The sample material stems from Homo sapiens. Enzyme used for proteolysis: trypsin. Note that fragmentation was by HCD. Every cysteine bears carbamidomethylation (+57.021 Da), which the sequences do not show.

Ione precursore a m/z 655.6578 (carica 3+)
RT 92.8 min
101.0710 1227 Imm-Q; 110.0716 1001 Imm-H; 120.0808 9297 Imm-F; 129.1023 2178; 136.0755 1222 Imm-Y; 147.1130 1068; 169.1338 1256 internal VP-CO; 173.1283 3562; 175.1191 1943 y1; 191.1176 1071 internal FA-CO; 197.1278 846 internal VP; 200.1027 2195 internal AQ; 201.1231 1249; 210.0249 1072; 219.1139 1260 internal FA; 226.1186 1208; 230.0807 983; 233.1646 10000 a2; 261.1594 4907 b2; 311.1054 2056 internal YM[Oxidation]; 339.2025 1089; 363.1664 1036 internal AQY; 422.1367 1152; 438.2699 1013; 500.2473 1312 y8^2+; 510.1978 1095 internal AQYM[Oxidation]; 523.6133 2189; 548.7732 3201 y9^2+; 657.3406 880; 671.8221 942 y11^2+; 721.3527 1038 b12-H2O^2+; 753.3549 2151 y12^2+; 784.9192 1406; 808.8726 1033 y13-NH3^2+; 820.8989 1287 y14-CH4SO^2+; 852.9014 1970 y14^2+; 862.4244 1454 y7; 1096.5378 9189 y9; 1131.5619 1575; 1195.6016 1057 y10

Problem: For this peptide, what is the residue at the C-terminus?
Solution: Arginine (R).

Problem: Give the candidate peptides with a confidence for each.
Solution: IFAQYM[Oxidation]VPHNLETTER, 99%